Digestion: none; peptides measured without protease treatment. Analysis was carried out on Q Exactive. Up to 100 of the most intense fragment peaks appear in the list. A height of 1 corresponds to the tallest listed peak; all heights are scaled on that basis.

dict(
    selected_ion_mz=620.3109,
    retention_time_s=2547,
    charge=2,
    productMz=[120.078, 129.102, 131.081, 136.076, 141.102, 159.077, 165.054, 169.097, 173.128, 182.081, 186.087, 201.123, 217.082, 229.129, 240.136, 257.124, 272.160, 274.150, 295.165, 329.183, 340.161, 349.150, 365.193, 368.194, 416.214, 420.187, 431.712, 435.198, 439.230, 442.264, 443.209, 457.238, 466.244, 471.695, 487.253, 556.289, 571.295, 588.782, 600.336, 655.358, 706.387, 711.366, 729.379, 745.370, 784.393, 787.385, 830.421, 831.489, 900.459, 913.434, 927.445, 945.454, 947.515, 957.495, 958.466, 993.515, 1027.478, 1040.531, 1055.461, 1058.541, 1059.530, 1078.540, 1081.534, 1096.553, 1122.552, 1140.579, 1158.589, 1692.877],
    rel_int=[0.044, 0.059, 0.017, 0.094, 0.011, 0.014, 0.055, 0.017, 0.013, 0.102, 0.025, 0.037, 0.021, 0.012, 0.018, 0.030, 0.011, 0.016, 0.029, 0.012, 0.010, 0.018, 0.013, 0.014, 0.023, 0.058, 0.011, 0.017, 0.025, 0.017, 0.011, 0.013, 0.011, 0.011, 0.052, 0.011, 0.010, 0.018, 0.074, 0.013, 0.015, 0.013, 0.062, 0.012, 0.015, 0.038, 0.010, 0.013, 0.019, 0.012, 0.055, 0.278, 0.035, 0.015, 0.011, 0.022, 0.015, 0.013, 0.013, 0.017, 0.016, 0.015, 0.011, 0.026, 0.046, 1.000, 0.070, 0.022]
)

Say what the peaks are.
131.08 = a2; 136.08 = imm Y; 159.08 = b2; 182.08 = y1; 295.17 = y2; 329.18 = internal AKE; 365.19 = b7 2+; 416.21 = b4; 442.26 = internal KEAL; 487.25 = b5; 600.34 = b6; 711.37 = b7-H2O; 729.38 = b7; 830.42 = b8; 927.45 = b9-H2O; 945.45 = b9; 1040.53 = b10-H2O; 1058.54 = b10; 1081.53 = y9

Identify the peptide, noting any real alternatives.
SAKEALETDLY
ID confidence: 99%

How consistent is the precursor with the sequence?
The theoretical value, m/z 620.3088, yields a relative error of +3.4 ppm.

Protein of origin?
DNA repair protein XRCC4 (XRCC4, Q13426), residues 167 to 177.